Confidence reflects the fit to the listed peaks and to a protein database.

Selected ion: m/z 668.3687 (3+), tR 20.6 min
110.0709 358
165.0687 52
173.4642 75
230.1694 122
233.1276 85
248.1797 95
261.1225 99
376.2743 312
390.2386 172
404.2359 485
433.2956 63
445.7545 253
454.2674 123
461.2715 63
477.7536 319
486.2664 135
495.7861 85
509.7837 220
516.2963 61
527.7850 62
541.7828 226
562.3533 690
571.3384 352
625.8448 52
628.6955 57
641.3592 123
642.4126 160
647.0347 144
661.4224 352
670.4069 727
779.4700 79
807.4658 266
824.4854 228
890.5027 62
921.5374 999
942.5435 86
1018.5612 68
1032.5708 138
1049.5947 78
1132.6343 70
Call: (tmt)-NLNVHM(ox)QPYVWK(tmt)
Assignment confidence: confident, 99%
Next best: none close
Monoisotopic mass: 2002.0864 Da
Share of listed intensity explained: 79%
Species: Chaetomium thermophilum
Fragment assignments: 110.0709 = imm. H, 230.1694 = whole tag, 233.1276 = internal PY-CO, 261.1225 = internal PY, 376.2743 = y1, 404.2359 = b5++, 461.2715 = y5++, 477.7536 = b6++, 541.7828 = b7++, 562.3533 = y2, 571.3384 = b3, 642.4126 = a4, 647.0347 = prec-CH4SO+++, 661.4224 = y3, 670.4069 = b4, 779.4700 = a5, 807.4658 = b5, 824.4854 = y4, 890.5027 = b6-CH4SO, 921.5374 = y5, 1018.5612 = b7-CH4SO, 1032.5708 = y6-NH3, 1049.5947 = y6, 1132.6343 = y7-CH4SO

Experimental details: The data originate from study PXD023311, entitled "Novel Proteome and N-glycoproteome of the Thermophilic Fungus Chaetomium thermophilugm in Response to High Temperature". organism=Thermochaetoides thermophila. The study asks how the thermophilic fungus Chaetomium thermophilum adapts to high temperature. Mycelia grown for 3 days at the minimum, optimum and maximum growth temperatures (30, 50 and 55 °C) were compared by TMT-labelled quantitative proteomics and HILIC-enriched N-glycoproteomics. The sample: strain: CGMCC 3.17990; material: mycelium; medium: CCM medium; time: 3 days growth; temperature: 30, 50 and 55 °C mixed in one TMT set; fraction: 6. Proteins were proteolysed with trypsin. Instrument: Q Exactive Plus (fragmentation by HCD).